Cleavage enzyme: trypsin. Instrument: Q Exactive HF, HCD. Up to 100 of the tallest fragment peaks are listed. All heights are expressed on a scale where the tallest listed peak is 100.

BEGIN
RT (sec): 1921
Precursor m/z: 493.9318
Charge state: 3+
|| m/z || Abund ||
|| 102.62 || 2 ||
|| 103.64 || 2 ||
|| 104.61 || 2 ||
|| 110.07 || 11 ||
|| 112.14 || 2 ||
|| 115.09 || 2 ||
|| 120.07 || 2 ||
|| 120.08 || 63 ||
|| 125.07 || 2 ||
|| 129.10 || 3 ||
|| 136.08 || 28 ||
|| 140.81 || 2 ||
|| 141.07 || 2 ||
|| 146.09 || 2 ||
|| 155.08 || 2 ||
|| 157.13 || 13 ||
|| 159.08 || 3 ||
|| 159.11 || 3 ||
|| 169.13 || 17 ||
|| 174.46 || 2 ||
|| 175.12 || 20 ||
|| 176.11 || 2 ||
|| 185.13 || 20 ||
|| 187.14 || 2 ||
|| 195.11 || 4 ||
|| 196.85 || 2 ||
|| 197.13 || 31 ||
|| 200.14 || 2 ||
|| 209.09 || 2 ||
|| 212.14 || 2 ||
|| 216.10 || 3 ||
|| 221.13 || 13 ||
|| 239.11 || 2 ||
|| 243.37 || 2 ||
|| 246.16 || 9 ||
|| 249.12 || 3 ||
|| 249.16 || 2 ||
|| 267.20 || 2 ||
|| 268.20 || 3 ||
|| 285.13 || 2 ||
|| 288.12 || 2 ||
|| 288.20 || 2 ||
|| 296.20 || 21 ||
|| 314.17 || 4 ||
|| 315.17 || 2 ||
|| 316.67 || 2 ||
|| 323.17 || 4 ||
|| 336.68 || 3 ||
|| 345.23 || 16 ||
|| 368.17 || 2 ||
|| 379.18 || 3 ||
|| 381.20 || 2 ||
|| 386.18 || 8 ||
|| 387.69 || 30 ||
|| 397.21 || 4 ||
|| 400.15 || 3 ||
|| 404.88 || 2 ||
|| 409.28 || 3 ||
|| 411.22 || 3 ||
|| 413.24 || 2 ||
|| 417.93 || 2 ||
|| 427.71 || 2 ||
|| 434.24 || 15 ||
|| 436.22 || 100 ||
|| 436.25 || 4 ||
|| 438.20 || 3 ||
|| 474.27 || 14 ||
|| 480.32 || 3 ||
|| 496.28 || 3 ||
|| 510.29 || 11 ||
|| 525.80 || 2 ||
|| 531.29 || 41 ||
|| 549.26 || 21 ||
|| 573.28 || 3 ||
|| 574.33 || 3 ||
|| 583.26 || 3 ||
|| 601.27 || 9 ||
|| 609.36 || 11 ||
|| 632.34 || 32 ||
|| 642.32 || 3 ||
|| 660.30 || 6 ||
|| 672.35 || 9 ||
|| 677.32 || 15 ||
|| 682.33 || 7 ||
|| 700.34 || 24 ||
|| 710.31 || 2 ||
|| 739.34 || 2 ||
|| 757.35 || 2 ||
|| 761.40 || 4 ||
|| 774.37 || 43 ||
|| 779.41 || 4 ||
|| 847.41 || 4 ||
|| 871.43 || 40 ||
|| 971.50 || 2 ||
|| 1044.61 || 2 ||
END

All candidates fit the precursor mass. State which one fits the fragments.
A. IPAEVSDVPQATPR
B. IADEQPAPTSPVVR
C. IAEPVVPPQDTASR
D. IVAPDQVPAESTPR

C, i.e. IAEPVVPPQDTASR.

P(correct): 98%
Interpreted peaks: [(141.07, "internal AS-H2O"), (157.13, "a2"), (159.08, "internal AS"), (169.13, "internal PV-CO"), (175.12, "y1"), (185.13, "b2"), (195.11, "internal PP"), (197.13, "internal PV"), (288.12, "internal DTA"), (296.20, "internal PVV"), (314.17, "b3"), (323.17, "internal PPQ"), (379.18, "y7-NH3++"), (387.69, "y7++"), (397.21, "internal AEPV"), (411.22, "b4"), (427.71, "y8-NH3++"), (434.24, "y4"), (436.22, "y8++"), (438.20, "internal PPQD"), (510.29, "b5"), (549.26, "y5"), (609.36, "b6"), (660.30, "y6-NH3"), (677.32, "y6"), (757.35, "y7-NH3"), (774.37, "y7"), (871.43, "y8")]
Probably mixed in: TFHTGGVFTGEVAR, charge 3, m/z 493.58; its peaks: y2 246.16, b2 249.12, y3 345.23, b3 386.18, y4 474.27, y5 531.29, b6 601.27, y6 632.34, b7 700.34, y7 779.41, b8 847.41